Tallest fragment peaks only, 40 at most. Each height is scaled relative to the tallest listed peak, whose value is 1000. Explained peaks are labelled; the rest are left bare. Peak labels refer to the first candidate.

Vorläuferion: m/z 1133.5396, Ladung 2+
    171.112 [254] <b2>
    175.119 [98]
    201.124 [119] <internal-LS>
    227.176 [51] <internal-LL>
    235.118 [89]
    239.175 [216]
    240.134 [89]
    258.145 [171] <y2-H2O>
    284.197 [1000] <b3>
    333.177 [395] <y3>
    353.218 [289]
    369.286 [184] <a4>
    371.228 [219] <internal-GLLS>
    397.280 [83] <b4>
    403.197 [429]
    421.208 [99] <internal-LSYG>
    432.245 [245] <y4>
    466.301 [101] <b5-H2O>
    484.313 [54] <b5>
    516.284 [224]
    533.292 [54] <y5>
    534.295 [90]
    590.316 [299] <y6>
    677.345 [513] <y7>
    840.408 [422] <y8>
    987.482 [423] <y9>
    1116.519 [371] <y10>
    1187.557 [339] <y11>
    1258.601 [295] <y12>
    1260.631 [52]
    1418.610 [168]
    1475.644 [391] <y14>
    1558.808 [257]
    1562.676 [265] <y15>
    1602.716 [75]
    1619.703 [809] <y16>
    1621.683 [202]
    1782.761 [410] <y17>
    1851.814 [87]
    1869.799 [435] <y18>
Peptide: IGLLSYGSGC[+57.0215]AAEFYSGTVGEK, probability 99%
PTMs: carbamidomethylation on C10; Chemical formula: C100H152N24O34S; Share of listed intensity explained: 77%; From protein: Hydroxymethylglutaryl-CoA synthase (mvaS, Q1D4I1); Protein positions: 335-356; Organism: Myxococcus xanthus; Precursor neutral mass: 2265.065 Da; Order not shown by the fragments: I1-G2, G9-C10, G20-K22

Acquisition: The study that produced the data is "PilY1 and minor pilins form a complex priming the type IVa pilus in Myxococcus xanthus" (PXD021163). The sample material stems from Myxococcus xanthus DK 1622. Sample details: strain: DK1622 derivative. Digestion protease: trypsin. The peptides were measured on Q Exactive.